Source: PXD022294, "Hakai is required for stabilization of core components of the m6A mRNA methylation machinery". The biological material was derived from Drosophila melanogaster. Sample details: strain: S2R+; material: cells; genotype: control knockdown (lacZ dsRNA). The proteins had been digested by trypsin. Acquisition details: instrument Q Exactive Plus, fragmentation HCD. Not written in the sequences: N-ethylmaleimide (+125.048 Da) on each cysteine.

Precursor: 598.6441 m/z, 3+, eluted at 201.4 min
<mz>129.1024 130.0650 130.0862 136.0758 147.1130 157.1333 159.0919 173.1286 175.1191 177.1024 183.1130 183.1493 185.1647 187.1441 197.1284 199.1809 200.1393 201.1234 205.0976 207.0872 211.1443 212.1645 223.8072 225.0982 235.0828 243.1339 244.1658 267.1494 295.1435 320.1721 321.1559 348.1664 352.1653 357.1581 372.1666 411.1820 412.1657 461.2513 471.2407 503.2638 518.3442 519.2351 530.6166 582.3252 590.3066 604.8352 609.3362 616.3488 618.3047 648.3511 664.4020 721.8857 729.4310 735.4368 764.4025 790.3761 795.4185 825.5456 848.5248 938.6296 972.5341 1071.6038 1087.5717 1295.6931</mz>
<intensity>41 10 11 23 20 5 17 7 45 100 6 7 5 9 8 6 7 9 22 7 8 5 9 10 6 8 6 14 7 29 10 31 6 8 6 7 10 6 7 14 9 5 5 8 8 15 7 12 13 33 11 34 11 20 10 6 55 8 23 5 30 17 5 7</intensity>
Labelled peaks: y(1) +K = 147.11 | y(3) +CK = 503.26 | y(4) +L = 616.35 | y(5) +L = 729.43 | y(7) +GW = 972.53 | y(8) +V = 1071.60 | y(9)^2+ +H = 604.84 | y(10) +S = 1295.69 | y(10)^2+ = 648.35 | y(11)^2+ +F = 721.89 | y(12)^2+ +F = 795.42 | y(12)^3+ = 530.62 | b(2) +GF = 205.10 | b(3) +F = 352.17 | y(1)-H2O = 129.10 | y(1)-NH3 = 130.09 | a(2) = 177.10 | int(SH-H2O) = 207.09 | int(SH) = 225.10 | int(FF-CO) = 267.15 | int(FF) = 295.14 | int(CK) = 357.16 | int(FSH) = 372.17 | int(FFSH) = 519.24 | imm. W = 159.09
Plausible peptides:
#1 GFFFSHVGWLLCKK, near certain, 99%
Molecular formula: C89H124N20O18S
Calculated mass: 1792.9123 Da
Precursor mass error: -1.0 ppm
Bonds covered: 10 of 13
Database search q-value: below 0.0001
Order not fixed by the main ion series: G1-F2, G8-W9, C12-K13